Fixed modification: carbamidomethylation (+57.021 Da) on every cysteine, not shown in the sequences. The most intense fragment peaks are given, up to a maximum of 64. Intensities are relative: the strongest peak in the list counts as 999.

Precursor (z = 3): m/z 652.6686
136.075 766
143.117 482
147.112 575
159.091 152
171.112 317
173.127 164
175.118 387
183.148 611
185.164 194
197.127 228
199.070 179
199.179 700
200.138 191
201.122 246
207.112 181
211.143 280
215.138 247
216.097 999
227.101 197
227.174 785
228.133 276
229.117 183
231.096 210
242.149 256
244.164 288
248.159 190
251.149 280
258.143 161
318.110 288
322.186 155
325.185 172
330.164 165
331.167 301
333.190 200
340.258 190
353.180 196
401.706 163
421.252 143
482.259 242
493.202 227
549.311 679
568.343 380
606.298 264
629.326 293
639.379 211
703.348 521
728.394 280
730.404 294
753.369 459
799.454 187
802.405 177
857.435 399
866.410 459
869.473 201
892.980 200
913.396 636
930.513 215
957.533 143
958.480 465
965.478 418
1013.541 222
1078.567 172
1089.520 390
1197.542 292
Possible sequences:
1) LHAVQPIGNICFCTGIR [very strong]
Modified residues: only the fixed ones | Calculated monoisotopic mass: 1954.9870 Da | Explained intensity: 17% | Measured neutral mass: 1954.984 Da
Explained peaks:
136.075 766 unassigned
143.117 482 unassigned
147.112 575 unassigned
159.091 152 unassigned
171.112 317 unassigned
173.127 164 unassigned
175.118 387 y1+
183.148 611 unassigned
185.164 194 unassigned
197.127 228 unassigned
199.070 179 unassigned
199.179 700 unassigned
200.138 191 unassigned
201.122 246 unassigned
207.112 181 unassigned
211.143 280 unassigned
215.138 247 unassigned
216.097 999 unassigned
227.101 197 unassigned
227.174 785 unassigned
228.133 276 unassigned
229.117 183 unassigned
231.096 210 unassigned
242.149 256 unassigned
244.164 288 unassigned
248.159 190 unassigned
251.149 280 b2+
258.143 161 unassigned
318.110 288 unassigned
322.186 155 b3+
325.185 172 unassigned
330.164 165 unassigned
331.167 301 unassigned
333.190 200 unassigned
340.258 190 unassigned
353.180 196 unassigned
401.706 163 unassigned
421.252 143 b4+
482.259 242 unassigned
493.202 227 unassigned
549.311 679 b5+
568.343 380 unassigned
606.298 264 y5+
629.326 293 unassigned
639.379 211 unassigned
703.348 521 unassigned
728.394 280 unassigned
730.404 294 unassigned
753.369 459 y6+
799.454 187 unassigned
802.405 177 unassigned
857.435 399 unassigned
866.410 459 unassigned
869.473 201 unassigned
892.980 200 unassigned
913.396 636 y7+
930.513 215 b9+
957.533 143 unassigned
958.480 465 unassigned
965.478 418 unassigned
1013.541 222 unassigned
1078.567 172 unassigned
1089.520 390 unassigned
1197.542 292 y10+

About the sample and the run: Species of origin: Sparus aurata. Experimental condition: material: skin mucus; treatment: hypoxia. The protease used was trypsin. Instrument: Q Exactive.